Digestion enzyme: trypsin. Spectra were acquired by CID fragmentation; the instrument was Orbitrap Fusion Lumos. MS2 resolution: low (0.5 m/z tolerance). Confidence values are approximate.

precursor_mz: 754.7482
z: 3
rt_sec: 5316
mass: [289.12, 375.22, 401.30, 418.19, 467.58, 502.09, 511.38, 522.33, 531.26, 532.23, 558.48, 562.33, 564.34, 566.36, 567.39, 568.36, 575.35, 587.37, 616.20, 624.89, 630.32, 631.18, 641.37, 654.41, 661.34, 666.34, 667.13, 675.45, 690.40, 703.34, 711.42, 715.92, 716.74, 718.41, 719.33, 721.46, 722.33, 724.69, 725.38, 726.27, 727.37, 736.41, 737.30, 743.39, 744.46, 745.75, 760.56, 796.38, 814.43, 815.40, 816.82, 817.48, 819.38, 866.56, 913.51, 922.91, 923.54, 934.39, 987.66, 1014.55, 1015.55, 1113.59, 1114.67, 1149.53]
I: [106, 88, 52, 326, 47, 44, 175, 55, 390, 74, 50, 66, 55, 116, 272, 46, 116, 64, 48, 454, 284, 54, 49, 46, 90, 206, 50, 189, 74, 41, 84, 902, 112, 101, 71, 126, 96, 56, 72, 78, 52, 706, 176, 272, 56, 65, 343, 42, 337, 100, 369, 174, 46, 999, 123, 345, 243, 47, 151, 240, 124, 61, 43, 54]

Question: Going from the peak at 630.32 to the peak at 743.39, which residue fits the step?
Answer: Observed 113.07, residue mass 113.08, matched to leucine or isoleucine (L/I).

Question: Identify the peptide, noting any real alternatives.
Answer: (+304.21)-GSLQEDSQVTVAIVLENR (confidence 99%)

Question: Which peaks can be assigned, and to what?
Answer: 289.12 = y2+, 418.19 = y3+, 511.38 = b7++, 531.26 = y4+, 532.23 = y4+ iso1, 562.33 = b3+, 575.35 = b8++, 624.89 = b9++, 630.32 = y5+, 631.18 = y5+ iso1, 666.34 = b10-H2O++, 675.45 = b10++, 690.40 = b4+, 715.92 = b11-H2O++, 743.39 = y6+, 744.46 = y6+ iso1, 760.56 = b12++, 796.38 = y7-H2O+, 814.43 = y7+, 815.40 = y7+ iso1, 816.82 = b13++, 819.38 = b5+, 866.56 = b14++, 913.51 = y8+, 922.91 = b15++, 934.39 = b6+, 987.66 = b16++, 1014.55 = y9+, 1015.55 = y9+ iso1, 1113.59 = y10+, 1114.67 = y10+ iso1, 1149.53 = b8+

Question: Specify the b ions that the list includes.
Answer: b3, b4, b5, b6, b7, b8, b9, b10, b12, b13, b14, b15 and b16.

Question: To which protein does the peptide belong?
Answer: AP-3 complex subunit delta-1 (AP3D1, O14617), residues 939 to 956.